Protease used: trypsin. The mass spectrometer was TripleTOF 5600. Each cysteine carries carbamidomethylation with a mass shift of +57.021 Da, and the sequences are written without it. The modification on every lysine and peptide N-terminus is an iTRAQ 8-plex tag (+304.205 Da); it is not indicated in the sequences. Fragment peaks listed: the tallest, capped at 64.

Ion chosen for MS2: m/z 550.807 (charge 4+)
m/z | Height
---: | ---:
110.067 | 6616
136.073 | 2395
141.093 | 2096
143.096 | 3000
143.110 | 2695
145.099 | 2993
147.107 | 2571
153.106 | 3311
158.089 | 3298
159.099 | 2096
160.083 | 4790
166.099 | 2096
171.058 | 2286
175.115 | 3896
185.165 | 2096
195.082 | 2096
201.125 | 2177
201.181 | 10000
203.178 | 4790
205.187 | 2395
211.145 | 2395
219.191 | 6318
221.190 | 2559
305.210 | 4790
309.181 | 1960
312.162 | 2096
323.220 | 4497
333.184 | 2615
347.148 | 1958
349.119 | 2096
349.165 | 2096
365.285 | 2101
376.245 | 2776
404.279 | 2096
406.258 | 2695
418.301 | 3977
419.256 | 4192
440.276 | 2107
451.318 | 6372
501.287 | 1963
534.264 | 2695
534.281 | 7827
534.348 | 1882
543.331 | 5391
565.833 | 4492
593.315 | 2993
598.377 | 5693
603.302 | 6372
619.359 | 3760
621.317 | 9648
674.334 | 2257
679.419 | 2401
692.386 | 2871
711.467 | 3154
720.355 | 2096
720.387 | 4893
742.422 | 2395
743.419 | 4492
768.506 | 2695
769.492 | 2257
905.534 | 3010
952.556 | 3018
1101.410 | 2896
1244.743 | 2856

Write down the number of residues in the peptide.
Number of residues: 14.

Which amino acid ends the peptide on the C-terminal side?
K, lysine.

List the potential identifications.
NDSVIVDTFHGLFK (prob. 0.99)

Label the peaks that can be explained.
  621.317 b3
  534.281 b2
  451.318 y1
  603.302 b3-H2O
  598.377 y2
  720.387 b4
  419.256 b1
  711.467 y3
  905.534 y5
  593.315 a3
  692.386 a4
  768.506 y4

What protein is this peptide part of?
Ubiquitin carboxyl-terminal hydrolase 11 (Usp11, Q99K46), residues 398 to 411; number of other genes with the same peptide: 1.